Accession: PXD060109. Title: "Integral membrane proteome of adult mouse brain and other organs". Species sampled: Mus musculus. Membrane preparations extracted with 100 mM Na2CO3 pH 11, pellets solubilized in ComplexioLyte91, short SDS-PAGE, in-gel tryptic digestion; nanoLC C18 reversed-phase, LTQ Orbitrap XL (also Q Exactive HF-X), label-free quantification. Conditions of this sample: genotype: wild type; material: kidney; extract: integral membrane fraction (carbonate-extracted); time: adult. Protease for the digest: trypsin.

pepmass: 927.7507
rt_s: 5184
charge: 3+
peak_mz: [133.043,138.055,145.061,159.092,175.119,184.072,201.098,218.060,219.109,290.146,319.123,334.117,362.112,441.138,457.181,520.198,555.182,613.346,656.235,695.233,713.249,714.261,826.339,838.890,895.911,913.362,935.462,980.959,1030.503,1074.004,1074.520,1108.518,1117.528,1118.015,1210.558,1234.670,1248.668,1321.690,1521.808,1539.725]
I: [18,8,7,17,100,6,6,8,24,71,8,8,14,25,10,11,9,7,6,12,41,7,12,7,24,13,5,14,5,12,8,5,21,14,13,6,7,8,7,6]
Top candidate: GSGC[Carbamidomethyl]WSSVGNIHAGKQELSIGTNC[Trioxidation]DR (confidence 90%)
Elemental formula: C111H177N37O43S2; Bonds covered: 16 of 25; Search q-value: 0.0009; Measured neutral mass: 2780.230 Da; Stretches of unproven order: G1-S2, G3-C4, G9-I11, A13-L18
Peak identities: y1+ +R (175.119) | y2+ +D (290.146) | y3+ +C[Trioxidation] (441.138) | y4+ +N (555.182) | y5+ +T (656.235) | y6+ +G (713.249) | y7+ +I (826.339) | y8+ +S (913.362) | y8++ (457.181) | y14+ (1539.725) | y15++ +H (838.890) | y18++ +GNI (980.959) | y19++ +V (1030.503) | y20++ +S (1074.004) | y21++ +S (1117.528) | y22++ +W (1210.558) | b2+ +GS (145.061) | b4+ +GC[Carbamidomethyl] (362.112) | y6-H2O+ (695.233) | y21-H2O++ (1108.518) | b3-H2O+ (184.072) | a4+ (334.117) | internal GC[Carbamidomethyl] (218.060) | immonium C(cam) (133.043) | immonium W (159.092)